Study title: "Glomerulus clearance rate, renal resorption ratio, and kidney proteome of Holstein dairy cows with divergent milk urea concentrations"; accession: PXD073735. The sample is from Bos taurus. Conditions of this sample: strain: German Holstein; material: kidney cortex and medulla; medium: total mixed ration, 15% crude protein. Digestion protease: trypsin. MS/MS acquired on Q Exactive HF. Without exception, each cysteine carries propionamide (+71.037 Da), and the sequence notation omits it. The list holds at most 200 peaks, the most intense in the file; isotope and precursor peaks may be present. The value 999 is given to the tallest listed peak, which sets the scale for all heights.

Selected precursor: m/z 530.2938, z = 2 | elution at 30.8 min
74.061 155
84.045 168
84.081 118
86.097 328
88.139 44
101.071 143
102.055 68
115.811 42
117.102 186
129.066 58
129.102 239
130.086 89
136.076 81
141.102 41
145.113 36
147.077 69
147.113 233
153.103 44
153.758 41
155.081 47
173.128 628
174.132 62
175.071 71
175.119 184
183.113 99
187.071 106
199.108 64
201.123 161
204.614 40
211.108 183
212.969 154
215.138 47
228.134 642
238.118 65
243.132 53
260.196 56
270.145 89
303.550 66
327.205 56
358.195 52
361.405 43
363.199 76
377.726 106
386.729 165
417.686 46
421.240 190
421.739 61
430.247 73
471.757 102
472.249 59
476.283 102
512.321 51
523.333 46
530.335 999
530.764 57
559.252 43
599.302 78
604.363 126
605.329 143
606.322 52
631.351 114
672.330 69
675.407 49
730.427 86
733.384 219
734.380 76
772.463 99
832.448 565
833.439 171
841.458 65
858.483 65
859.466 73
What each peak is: 175.12 y1 +R; 363.20 y3 +ST; 476.28 y4 +L; 605.33 y5 +E; 733.38 y6 +Q; 832.45 y7 +V; 228.13 b2 +VQ; 327.21 b3 +V; 358.20 y6-H2O^2; 471.76 y8-H2O^2; 472.25 y8-NH3^2; 211.11 b2-NH3; 74.06 imm T; 84.05 imm E-H2O; 86.10 imm L/I; 101.07 imm Q; 102.06 imm E; 734.38 y6 isotope
Likeliest peptide: VQVQELSTR
Certainty: very high, 99%
Close rivals: n/a
Mods: none
Calculated mass: 1058.5720 Da
Error: +1.0 ppm
Share of listed intensity explained: 35%
Backbone bonds with an ion: 6 of 8
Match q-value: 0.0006
Protein's organism: Bos taurus
Residues whose order the peaks leave open: V1-Q2, S7-T8